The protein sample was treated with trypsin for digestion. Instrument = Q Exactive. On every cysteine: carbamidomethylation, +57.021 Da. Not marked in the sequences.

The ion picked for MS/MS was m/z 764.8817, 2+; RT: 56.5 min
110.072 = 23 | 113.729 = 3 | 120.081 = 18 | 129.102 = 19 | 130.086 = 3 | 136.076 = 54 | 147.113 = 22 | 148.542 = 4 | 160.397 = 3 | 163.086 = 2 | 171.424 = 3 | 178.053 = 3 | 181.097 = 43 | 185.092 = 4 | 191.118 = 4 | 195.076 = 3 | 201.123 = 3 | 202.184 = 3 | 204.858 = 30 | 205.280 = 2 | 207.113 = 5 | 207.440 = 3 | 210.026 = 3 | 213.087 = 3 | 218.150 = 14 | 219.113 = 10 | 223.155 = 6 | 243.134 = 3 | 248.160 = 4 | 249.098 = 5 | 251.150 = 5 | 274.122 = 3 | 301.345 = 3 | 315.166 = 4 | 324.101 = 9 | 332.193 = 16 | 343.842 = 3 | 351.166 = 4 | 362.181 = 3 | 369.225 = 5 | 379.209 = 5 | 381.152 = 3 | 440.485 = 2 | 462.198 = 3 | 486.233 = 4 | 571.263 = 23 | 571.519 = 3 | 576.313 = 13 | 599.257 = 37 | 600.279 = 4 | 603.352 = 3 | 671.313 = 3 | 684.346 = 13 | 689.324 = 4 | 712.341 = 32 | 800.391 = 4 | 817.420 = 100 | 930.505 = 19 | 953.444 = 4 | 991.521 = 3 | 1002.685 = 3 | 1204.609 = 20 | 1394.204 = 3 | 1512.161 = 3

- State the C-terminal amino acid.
  Lysine, symbol K.

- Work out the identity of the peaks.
  y1 (147.113) | y2 (218.150) | y3 (332.193) | y5 (576.313) | y8 (817.420) | y9 (930.505) | b2 (219.113) | b4 (462.198) | b5 (599.257) | b6 (712.341) | b9 (953.444) | y1-H2O (129.102) | y1-NH3 (130.086) | y2-NH3 (201.123) | y3-NH3 (315.166) | y8-NH3 (800.391) | a2 (191.118) | a5 (571.263) | a6 (684.346) | internal SP (185.092) | internal HI-CO (223.155) | internal HI (251.150) | internal QHI (379.209) | internal DQH (381.152) | internal PGSPF (486.233) | internal PGSPFN (600.279) | immonium H (110.072) | immonium F (120.081)

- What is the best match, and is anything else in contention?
  FADQHIPGSPFNAK
Confidence in the match: secure, 99%
Other contenders: none found

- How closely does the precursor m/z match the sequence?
  The calculated m/z is 764.8808, so the error is +1.2 ppm.